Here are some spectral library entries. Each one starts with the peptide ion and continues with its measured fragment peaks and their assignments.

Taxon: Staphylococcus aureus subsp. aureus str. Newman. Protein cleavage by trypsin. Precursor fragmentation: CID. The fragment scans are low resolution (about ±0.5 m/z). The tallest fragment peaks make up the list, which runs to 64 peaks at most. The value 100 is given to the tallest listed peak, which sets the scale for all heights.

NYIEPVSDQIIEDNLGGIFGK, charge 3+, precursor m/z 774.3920
```
{1162.7, 29} [y11]
{1160.6, 16} [b10+i]
{1159.7, 33} [b10]
{1104.6, 36} [y20^2]
{1086.7, 15}
{1076.1, 36}
{1059.9, 79} [b19^2]
{1050.8, 22} [y10+i]
{1049.6, 35} [y10]
{1046.6, 35} [b9]
{1039.0, 28}
{1031.5, 25}
{1023.3, 55}
{1022.6, 47} [y19^2]
{1014.1, 15}
{1012.6, 16}
{1010.1, 24}
{1009.5, 17}
{1003.3, 28}
{1002.4, 41}
{995.5, 40}
{987.7, 31}
{986.4, 81} [b18^2]
{982.9, 17}
{966.4, 44} [y18^2]
{957.8, 17}
{938.8, 36}
{938.0, 52}
{934.7, 18}
{929.4, 21}
{926.4, 19}
{920.7, 40} [y9 or b17-H2O^2]
{902.9, 20}
{902.2, 33}
{901.4, 51} [b16^2 or y17^2]
{892.4, 16}
{882.6, 23}
{881.0, 16}
{872.7, 100} [b15^2]
{852.4, 26}
{846.3, 19}
{816.1, 14} [b14^2]
{787.8, 16}
{762.6, 37}
{760.3, 22} [y14^2]
{757.6, 32}
{756.6, 27}
{753.5, 22}
{738.7, 18}
{731.5, 25}
{717.7, 31}
{716.5, 18} [b6]
{701.7, 27} [b12^2]
{682.2, 18}
{669.2, 18}
{658.9, 16}
{589.2, 17}
{580.4, 21} [b10^2]
{578.4, 42} [y6]
{575.4, 18}
{521.4, 28} [y5]
{520.3, 32} [b4]
{391.1, 16}
{351.4, 32} [y3]
```
Confidence in the match: very high, 99%